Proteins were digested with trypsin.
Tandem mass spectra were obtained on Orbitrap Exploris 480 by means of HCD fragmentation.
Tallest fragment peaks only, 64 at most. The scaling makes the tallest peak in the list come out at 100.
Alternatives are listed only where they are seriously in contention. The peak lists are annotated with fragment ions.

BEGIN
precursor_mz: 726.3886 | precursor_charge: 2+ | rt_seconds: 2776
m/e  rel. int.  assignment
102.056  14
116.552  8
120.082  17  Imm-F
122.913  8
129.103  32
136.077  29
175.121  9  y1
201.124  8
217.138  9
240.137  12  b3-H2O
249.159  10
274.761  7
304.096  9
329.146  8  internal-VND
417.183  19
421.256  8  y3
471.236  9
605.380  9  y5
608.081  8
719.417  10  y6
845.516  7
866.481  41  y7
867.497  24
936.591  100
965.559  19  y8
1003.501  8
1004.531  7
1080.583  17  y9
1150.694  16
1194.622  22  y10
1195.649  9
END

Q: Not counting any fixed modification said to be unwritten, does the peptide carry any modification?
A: Nope.

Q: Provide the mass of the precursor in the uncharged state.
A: Subtract 1.00728 from the m/z and multiply the result by 2: 1450.763 Da.

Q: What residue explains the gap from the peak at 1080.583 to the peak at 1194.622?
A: Observed 114.039, residue mass 114.043, matched to asparagine (N).

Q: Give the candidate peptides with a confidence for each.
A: ASVNDVFNAIFVR
Match confidence: 99%
Other contenders: n/a

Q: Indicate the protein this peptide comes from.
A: Homoserine dehydrogenase (SAMN02745219_03400, A0A1M6MCQ2, Desulfofundulus thermosubterraneus), residues 276 to 288.